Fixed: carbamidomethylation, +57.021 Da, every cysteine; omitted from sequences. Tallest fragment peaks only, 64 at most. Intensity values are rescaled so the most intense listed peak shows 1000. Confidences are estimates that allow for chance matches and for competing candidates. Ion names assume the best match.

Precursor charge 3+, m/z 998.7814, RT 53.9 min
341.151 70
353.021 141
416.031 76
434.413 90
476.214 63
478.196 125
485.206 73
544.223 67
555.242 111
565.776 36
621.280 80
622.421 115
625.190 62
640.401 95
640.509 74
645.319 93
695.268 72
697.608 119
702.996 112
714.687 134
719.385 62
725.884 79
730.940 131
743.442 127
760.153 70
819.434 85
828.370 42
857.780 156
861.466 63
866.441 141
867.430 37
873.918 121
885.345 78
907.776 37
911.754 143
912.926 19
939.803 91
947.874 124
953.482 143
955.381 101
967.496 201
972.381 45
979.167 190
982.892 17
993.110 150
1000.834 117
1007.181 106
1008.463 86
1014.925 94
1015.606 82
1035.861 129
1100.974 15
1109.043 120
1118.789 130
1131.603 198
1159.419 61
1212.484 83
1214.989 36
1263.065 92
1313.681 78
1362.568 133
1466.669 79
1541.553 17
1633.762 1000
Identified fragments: y(6) = 719.385 | y(7) = 866.441 | y(8) = 967.496 | y(9)^2 = 565.776 | y(14) = 1633.762 | y(15)^2 = 873.918 | b(9) = 885.345 | b(10) = 972.381 | b(4)-H2O = 341.151 | b(10)-NH3 = 955.381 | precursor-NH3^3 = 993.110 | internal PASFEI = 645.319
Best candidate: ATEGDQDPASFEIPADGYYTFVMDVQK
Conf.: 90%
Modified residues: none
Monoisotopic mass: 2993.3277 Da
Precursor error: -1.8 ppm
Explained intensity: 30%
Cleavages seen: 8 of 26
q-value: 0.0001
From protein: Hypothetical lipoprotein (Fjoh_1407, A5FK33)
Residues: 230-256
Species: Flavobacterium johnsoniae
Neutral mass: 2993.322 Da
Order taken from the database: A1-A9, F11-E12, P14-Y18, V22-K27

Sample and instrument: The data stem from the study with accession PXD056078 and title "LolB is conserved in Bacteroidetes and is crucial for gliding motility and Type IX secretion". The sample under study is from Flavobacterium johnsoniae. Digestion of the proteins employed trypsin. Data were collected on timsTOF Pro.